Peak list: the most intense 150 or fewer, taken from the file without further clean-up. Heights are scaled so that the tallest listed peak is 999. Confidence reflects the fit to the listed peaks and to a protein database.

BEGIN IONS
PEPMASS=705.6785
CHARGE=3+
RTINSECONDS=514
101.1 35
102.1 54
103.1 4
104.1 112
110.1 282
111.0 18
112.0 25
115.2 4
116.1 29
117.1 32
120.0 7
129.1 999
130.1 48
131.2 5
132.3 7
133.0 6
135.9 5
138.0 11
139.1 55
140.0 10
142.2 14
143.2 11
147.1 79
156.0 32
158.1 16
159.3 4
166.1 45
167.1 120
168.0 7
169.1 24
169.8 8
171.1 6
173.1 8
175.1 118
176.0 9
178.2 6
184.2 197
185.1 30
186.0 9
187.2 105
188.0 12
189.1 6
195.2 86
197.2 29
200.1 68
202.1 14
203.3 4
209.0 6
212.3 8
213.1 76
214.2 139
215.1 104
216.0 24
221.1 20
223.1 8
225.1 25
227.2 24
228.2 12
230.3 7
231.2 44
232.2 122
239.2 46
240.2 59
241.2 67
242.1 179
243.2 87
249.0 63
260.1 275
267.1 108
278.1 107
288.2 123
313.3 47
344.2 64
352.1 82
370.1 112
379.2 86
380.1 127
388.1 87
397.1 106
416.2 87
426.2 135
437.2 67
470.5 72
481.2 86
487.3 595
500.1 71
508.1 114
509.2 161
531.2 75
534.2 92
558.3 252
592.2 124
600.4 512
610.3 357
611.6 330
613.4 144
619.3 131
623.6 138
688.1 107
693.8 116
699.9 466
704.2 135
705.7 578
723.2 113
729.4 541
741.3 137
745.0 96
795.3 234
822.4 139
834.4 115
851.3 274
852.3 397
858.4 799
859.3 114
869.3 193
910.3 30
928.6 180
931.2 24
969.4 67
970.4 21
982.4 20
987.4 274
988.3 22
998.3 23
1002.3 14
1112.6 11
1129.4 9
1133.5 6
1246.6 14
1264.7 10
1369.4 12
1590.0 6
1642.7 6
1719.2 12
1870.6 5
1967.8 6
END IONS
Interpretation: QMHETLEMKEEEIAQLR [0.99]
PTMs: none; Chemical formula: C88H147N25O31S2; Intensity explained: 54%; Order not shown by the fragments: Q1-M2, L6-E7
Explained peaks:
101.1: a1
104.1: imm M
110.1: imm H
175.1: y1
242.1: b2-H2O
260.1: b2
288.2: y2
380.1: b3-NH3
397.1: b3
416.2: y3
487.3: y4
508.1: b4-H2O
509.2: b4-NH3
558.3: y9²⁺
600.4: y5
610.3: b15³⁺ or b5-NH3
619.3: y15³⁺
623.6: y10²⁺
693.8: b11²⁺
699.9: p-H2O³⁺
723.2: b6-NH3
729.4: y6
745.0: y12²⁺
795.3: y13²⁺
851.3: b7-H2O
852.3: b7-NH3
858.4: y7
859.3: y7 iso1
869.3: b7
928.6: y15²⁺
969.4: y8-H2O
982.4: b8-H2O
987.4: y8
988.3: y8 iso1
1246.6: y10

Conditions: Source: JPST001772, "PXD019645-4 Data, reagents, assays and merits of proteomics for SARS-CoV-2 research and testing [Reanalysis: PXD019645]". Cell lysates digested, fractionated, analysed by LC-MS/MS on an Orbitrap Fusion Lumos. Enzymatic digestion was performed using trypsin. Data were collected on Orbitrap Fusion Lumos. Low-resolution MS/MS; allow 0.5 m/z on fragment masses.